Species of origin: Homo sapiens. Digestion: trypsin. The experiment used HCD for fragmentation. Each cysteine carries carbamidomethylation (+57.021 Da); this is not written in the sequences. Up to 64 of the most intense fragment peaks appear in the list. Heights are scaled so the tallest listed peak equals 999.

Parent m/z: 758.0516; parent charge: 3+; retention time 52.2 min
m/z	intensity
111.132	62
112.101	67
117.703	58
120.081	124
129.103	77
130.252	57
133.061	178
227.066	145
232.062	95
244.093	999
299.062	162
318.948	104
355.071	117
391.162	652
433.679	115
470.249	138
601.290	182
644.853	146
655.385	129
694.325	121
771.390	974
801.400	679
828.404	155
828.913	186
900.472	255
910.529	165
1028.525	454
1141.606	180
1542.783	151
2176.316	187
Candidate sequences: {"DQFLLNPSSELQVSLMHSAR": "99%"}
Molecular formula: C98H158N28O32S
Precursor mass error: +0.5 ppm
Cleavages seen: 10 of 19
Source protein: Zinc finger and BTB domain-containing protein 12 (ZBTB12, Q9Y330)
Observed mass: 2271.133 Da
Residues the ladder does not order: D1-Q2, P7-E10, S14-L15, H17-R20
Ions assigned: 244.093 (b2), 771.390 (y14²⁺), 801.400 (y7), 391.162 (b3), 1028.525 (y9), 900.472 (y8), 828.913 (y15²⁺ iso1), 601.290 (y5), 1141.606 (y10), 828.404 (y15²⁺), 227.066 (b2-NH3), 470.249 (y4), 120.081 (imm. F)